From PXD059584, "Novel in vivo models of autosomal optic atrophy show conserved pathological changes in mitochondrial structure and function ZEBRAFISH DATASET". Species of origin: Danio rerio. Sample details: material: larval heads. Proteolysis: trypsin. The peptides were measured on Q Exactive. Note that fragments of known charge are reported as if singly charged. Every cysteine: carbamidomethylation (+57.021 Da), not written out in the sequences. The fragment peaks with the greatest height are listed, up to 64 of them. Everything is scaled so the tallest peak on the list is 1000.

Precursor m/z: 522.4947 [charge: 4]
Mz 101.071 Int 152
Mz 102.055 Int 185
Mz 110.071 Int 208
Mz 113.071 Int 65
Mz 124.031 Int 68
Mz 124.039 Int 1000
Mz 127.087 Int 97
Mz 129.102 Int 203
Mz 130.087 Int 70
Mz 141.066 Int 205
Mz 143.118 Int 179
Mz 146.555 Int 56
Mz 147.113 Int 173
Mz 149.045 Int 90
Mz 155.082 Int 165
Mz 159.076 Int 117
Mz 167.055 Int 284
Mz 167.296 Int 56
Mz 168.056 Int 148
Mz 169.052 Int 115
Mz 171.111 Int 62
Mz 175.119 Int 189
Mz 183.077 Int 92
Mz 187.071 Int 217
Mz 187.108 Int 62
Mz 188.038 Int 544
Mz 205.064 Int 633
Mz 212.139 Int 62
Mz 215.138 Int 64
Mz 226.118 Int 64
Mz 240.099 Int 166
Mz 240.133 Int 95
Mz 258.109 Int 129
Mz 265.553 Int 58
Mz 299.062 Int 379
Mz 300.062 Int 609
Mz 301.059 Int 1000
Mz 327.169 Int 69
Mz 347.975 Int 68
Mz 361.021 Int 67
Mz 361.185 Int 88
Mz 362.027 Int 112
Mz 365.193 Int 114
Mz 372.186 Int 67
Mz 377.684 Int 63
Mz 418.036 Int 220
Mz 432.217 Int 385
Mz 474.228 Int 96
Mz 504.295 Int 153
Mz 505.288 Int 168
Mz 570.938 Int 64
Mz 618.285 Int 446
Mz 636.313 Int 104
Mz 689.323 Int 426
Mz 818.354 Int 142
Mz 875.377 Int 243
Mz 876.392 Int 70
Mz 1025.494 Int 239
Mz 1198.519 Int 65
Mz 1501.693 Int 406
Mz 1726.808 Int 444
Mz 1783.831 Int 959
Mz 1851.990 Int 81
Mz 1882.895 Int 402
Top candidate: GM(+15.99)VGPQGP(+15.99)RGDKGEAGEAGER, 0.50; or GM(+15.99)VGP(+15.99)QGPRGDKGEAGEAGER, 0.20; or anything else, 0.30
The doubt is over which residue is modified.
Measured neutral mass: 2085.950 Da
Identified fragments under the best match: [(175.119, "y1"), (361.185, "y3"), (432.217, "y4"), (618.285, "y6"), (689.323, "y7"), (818.354, "y8"), (875.377, "y9"), (1501.693, "y15"), (1882.895, "y19"), (205.064, "b2"), (1726.808, "b18"), (1783.831, "b19"), (141.066, "b2-CH4SO"), (240.133, "b3-CH4SO"), (240.099, "internal-GEA-H2O"), (258.109, "internal-GEA"), (101.071, "Q immonium"), (102.055, "E immonium")]